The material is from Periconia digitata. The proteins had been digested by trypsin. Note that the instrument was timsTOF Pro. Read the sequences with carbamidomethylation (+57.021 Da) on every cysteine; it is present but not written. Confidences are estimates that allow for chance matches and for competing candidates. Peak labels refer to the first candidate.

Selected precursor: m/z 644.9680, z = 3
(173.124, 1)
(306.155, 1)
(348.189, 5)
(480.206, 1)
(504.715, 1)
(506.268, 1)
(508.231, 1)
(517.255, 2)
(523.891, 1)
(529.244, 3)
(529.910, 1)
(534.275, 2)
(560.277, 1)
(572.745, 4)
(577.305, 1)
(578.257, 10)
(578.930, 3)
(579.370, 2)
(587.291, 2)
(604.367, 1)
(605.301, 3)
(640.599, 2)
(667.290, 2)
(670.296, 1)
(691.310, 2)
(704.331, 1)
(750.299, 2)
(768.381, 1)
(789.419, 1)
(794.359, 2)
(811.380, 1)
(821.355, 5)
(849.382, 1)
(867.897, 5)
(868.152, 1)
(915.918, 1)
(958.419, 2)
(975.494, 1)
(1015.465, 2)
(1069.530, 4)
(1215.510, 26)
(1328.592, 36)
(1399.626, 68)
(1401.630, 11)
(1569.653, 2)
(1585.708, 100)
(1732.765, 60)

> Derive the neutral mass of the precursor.
Mass (neutral) 1931.882 Da, computed as (m/z − 1.00728) × 3.

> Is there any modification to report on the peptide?
No.

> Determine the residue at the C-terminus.
R (arginine).

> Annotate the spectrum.
821.355: y7
958.419: y8
508.231: y9²⁺
572.745: y10²⁺
1215.510: y11
1328.592: y12
1399.626: y13
1585.708: y14
529.244: y14³⁺
1732.765: y15
348.189: b3
534.275: b4
605.301: b5
789.419: b7
975.494: b9
691.310: y13-H2O²⁺
587.291: b5-H2O
173.124: a2

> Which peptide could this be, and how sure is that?
SLFWALAEGHACEQSAR (prob. 0.99)